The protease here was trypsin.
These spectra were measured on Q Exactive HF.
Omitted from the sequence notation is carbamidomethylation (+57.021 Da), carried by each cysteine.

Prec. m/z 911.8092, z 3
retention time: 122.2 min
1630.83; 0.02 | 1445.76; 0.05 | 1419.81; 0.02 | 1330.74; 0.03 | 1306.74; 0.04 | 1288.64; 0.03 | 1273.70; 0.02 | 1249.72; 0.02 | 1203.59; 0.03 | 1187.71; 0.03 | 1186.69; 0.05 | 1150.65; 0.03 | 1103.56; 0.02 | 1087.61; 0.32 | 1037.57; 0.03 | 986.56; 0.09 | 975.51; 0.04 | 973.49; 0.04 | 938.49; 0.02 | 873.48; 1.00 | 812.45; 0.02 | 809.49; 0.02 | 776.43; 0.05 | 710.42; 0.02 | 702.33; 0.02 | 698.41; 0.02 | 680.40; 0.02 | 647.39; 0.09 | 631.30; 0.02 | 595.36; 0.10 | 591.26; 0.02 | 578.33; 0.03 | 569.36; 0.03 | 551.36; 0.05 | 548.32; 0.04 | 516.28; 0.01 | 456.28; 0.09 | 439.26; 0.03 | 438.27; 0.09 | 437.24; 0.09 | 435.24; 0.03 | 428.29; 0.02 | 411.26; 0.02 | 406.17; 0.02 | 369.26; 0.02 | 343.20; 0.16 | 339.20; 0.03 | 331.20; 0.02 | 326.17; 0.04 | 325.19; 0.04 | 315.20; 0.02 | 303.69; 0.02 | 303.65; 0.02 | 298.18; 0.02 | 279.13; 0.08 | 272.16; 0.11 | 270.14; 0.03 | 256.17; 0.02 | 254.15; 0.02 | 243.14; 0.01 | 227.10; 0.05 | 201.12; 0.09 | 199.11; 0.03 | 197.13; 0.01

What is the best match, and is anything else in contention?
TVAAILENYQNADGSVTIPEVLRPY, 0.99

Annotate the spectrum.
- 199.11: PE-CO internal
- 201.12: b2
- 227.10: PE internal
- 243.14: LE internal
- 254.15: b3-H2O
- 256.17: AAI internal
- 272.16: b3
- 279.13: y2
- 315.20: a4
- 325.19: b4-H2O
- 326.17: PEV internal
- 343.20: b4
- 406.17: NYQ internal
- 411.26: VTIP internal
- 428.29: a5
- 435.24: y3
- 437.24: y7(2+)
- 438.27: b5-H2O
- 456.28: b5
- 548.32: y4
- 551.36: b6-H2O
- 569.36: b6
- 595.36: PEVLR internal
- 647.39: y5
- 680.40: b7-H2O
- 698.41: b7
- 776.43: y6
- 812.45: b8
- 873.48: y7
- 975.51: b9
- 986.56: y8
- 1087.61: y9
- 1103.56: b10
- 1186.69: y10
- 1273.70: y11
- 1288.64: b12
- 1330.74: y12
- 1445.76: y13
- 1630.83: y15